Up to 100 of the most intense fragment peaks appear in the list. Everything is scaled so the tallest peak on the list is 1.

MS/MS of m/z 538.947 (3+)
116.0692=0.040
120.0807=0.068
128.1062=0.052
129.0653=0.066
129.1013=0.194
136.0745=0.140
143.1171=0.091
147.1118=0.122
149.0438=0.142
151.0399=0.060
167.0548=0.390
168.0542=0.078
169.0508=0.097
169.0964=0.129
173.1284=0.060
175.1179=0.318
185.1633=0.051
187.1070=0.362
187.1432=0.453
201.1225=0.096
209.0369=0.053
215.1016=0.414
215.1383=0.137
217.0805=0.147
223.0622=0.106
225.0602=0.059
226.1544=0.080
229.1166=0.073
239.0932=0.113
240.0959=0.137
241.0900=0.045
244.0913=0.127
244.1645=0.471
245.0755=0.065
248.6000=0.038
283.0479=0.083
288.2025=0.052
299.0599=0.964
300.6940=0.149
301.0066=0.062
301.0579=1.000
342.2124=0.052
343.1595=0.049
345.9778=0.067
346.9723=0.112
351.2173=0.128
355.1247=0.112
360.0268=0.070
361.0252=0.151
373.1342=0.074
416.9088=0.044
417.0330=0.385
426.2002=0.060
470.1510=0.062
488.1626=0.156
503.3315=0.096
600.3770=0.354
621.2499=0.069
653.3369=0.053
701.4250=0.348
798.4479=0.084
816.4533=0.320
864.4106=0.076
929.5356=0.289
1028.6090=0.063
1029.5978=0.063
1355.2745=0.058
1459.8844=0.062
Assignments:
* 175.1179 = y1 +R
* 503.3315 = y4 +SLK
* 600.3770 = y5 +P
* 300.6940 = y5++
* 701.4250 = y6 +T
* 351.2173 = y6++
* 816.4533 = y7 +D
* 929.5356 = y8 +I
* 1028.6090 = y9 +V
* 215.1016 = b2 +VD
* 342.2124 = y6-H2O++
* 798.4479 = y7-H2O
* 187.1070 = a2
* 343.1595 = internal QDV
* 355.1247 = internal DEQ-H2O
* 373.1342 = internal DEQ
* 488.1626 = internal DEQD
Call: VDEQDVIDTPSLKR
Assignment confidence: 99%
Modifications: none | Molecular formula: C68H115N19O26 | Organism: Nitrospira moscoviensis | Observed mass: 1613.819 Da | Residues whose order the peaks leave open: V1-D2, E3-D5, S11-K13

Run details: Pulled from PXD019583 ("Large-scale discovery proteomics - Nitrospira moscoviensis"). In terms of species, the sample is from Nitrospira moscoviensis. Recorded for this sample: run type: fraction series; strain: M-1; genome: NZ_CP011801.1; material: cells; medium: NOB mineral salts medium with nitrite; setting: membrane bioreactor, steady state; extract: soluble protein fraction, high pH reversed-phase fractionated; fraction: high pH fraction 2. The peptides result from digestion with trypsin. The data come from Q Exactive.